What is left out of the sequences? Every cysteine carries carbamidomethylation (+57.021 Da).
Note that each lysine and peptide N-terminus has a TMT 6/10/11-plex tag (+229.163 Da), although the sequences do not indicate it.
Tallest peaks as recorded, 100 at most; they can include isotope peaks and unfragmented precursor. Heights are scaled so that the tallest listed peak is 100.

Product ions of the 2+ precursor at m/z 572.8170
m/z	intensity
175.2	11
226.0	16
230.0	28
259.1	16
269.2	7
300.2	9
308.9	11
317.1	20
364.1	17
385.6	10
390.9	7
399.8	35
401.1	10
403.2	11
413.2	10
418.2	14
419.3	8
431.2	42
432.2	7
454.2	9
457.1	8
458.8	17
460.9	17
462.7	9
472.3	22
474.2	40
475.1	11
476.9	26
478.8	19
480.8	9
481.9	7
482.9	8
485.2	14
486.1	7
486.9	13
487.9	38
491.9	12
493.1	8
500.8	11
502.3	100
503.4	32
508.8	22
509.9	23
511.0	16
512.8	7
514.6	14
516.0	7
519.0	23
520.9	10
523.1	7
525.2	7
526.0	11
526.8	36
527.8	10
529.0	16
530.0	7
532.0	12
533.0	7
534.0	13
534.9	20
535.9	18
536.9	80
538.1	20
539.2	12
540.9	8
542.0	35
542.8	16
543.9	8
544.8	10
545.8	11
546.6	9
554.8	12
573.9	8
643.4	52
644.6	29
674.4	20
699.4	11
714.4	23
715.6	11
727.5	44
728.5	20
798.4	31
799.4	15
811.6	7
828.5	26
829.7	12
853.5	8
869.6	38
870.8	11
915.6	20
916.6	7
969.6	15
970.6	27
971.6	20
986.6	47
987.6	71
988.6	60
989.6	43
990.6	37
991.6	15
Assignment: SNAPQAATR
Match confidence: 99%
PTMs: only the fixed ones | Calculated mass: 1143.6199 Da | Matched intensity: 34% | Cleavages seen: 7 of 8 | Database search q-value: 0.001 | From protein: C3H1-type domain-containing protein (PCAL00307_LOCUS4243, A0A7S3ZNQ5) | Position in protein: 448-456
Identified fragments: b(3) = 502.3 | y(6) = 643.4 | b(5) = 727.5 | b(2) = 431.2 | a(3) = 474.2 | b(7) = 869.6 | b(3) isotope = 503.4 | b(6) = 798.4 | y(6) isotope = 644.6 | b(8) = 970.6 | y(8) = 828.5 | y(7) = 714.4 | b(1) = 317.1 | b(8) isotope = 971.6 | b(5) isotope = 728.5 | y(2)-NH3 = 259.1 | b(6) isotope = 799.4 | y(4) = 418.2 | b(7) isotope = 870.8 | y(1) = 175.2 | y(7) isotope = 715.6 | a(2) = 403.2 | b(2)-H2O = 413.2 | b(2) isotope = 432.2 | y(8)-NH3 = 811.6

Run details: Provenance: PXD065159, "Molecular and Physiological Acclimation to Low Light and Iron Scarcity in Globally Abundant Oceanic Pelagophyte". This sample is of Pelagomonas calceolata origin. Sample details: strain: CCMP1756; material: cells; medium: Aquil synthetic seawater; mixed conditions: iron replete, deplete and resupply at high and low light, day and night, plus pooled reference; fraction: 10. Digestion was done with trypsin. Instrument used: LTQ Orbitrap Velos. Fragmentation used: CID. MS2 resolution: low (0.5 m/z tolerance).